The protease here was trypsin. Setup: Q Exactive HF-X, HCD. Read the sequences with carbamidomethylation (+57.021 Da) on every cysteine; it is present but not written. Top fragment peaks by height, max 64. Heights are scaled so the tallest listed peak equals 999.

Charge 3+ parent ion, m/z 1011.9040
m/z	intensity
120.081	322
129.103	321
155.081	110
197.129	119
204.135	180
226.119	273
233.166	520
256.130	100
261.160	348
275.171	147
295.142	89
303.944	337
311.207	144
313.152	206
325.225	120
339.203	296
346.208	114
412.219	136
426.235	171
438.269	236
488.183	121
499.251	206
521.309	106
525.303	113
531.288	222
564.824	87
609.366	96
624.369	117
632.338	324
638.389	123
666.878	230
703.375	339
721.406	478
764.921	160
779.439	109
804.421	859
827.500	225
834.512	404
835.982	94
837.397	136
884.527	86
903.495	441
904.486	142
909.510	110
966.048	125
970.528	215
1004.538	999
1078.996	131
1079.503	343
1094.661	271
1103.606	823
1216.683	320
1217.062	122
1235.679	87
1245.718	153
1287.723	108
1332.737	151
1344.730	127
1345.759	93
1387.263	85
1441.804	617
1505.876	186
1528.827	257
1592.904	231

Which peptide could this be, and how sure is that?
LFPVKLEGPLPASGVSPGAIVTVTATGQAAGK
Posterior probability: 99%

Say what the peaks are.
y11 = 1004.538; y9 = 804.421; y12 = 1103.606; y16 = 1441.804; a2 = 233.166; y16++ = 721.406; y10 = 903.495; b2 = 261.160; y8 = 703.375; y7 = 632.338; imm(F) = 120.081; y1-H2O = 129.103; y13 = 1216.683; int(PGAI) = 339.203; int(PGA) = 226.119; b10 = 1094.661; y17 = 1528.827; int(PGAIV) = 438.269; b16 = 1592.904; b13-NH3++ = 666.878; b7 = 827.500; y6 = 531.288; y22++ = 970.528; int(PASG) = 313.152; int(PASGVS) = 499.251; b15 = 1505.876; y2 = 204.135; y17++ = 764.921; b12-NH3 = 1245.718; y3 = 275.171; int(PASGV) = 412.219; y15 = 1344.730; b20++ = 966.048; int(PVK) = 325.225; int(PV) = 197.129; int(PVKLEG) = 624.369; y4 = 346.208; b19++ = 909.510; int(GP) = 155.081; y14 = 1287.723; int(PAS) = 256.130; b8 = 884.527; y30++ = 1387.263

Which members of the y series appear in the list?
y2, y3, y4, y6, y7, y8, y9, y10, y11, y12, y13, y14, y15, y16, y17, y22 and y30.

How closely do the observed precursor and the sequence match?
The theoretical value, m/z 1011.9043, yields a relative error of -0.3 ppm.

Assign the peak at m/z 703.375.
The signal at m/z 703.375 corresponds to y8, namely the last 8 residues (ATGQAAGK), charge 1+.